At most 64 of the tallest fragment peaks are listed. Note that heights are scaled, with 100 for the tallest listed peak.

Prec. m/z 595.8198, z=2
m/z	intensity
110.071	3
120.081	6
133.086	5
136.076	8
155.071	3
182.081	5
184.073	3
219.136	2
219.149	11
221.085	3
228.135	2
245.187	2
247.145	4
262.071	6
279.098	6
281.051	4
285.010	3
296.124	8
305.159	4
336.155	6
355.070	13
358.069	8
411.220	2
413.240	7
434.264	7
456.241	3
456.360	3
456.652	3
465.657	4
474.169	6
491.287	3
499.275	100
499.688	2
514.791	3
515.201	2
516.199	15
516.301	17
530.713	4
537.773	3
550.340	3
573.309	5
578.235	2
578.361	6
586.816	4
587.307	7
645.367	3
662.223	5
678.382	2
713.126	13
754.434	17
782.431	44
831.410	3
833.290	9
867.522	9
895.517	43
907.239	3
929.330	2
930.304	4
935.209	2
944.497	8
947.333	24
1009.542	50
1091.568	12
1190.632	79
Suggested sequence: VFLREHLNY, confident
Formula: C56H83N15O14; Monoisotopic mass: 1189.6244 Da; Share of listed intensity explained: 43%; Bond coverage: 7 of 8; Taxon: Homo sapiens; Precursor neutral mass: 1189.625 Da
Identified fragments: y1 at 182.08; y2 at 296.12; y6 at 831.41; y7 at 944.50; y8 at 1091.57; b2 at 247.15; b5 at 645.37; b6 at 782.43; b7 at 895.52; y2-NH3 at 279.10; y8-NH3^2 at 537.77; a2 at 219.15; a6 at 754.43; a7 at 867.52; prec-H2O^2 at 586.82; prec-NH3^2 at 587.31; prec at 1190.63; immonium H at 110.07; immonium F at 120.08; immonium Y at 136.08

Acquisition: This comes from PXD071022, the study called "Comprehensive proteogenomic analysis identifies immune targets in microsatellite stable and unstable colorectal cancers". Sample source (organism): Homo sapiens. The sample: material: primary tumor tissue (colon); clinical group: colorectal adenocarcinoma; extract: HLA class I peptides (W6/32 immunoprecipitation). Take into account that no protease digestion was applied to these peptides. The measurements were made on Orbitrap Ascend.